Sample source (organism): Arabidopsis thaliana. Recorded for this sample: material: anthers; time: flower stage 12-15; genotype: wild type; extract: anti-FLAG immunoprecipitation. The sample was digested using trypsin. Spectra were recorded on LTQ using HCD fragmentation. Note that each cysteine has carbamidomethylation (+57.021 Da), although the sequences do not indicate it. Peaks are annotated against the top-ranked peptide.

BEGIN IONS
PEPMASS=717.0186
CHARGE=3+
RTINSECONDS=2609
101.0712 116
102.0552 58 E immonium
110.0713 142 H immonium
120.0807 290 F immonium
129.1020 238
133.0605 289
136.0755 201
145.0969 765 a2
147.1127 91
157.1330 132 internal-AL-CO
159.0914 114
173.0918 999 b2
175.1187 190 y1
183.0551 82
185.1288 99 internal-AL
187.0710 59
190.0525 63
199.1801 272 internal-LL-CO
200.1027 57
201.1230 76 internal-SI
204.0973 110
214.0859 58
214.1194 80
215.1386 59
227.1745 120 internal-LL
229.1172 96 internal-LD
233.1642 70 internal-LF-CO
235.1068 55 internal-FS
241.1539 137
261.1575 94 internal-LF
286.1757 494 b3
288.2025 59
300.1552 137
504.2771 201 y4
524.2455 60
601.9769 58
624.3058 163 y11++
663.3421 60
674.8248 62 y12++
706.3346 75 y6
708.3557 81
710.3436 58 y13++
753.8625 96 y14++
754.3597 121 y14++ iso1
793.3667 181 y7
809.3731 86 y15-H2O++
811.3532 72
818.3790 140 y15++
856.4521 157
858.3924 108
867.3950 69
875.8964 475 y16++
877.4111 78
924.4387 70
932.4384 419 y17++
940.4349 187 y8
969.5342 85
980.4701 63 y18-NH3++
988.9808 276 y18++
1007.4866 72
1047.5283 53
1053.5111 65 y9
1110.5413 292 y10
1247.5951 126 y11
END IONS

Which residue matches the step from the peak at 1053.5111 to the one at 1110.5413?
The gap equals 57.0302 and corresponds to glycine (G), which has a residue mass of 57.0215.

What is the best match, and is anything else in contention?
TALLDESATHGLFSSDSIER, 99%

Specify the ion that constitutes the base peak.
m/z 173.0918 represents b2, namely the first 2 residues (TA), charge 1+.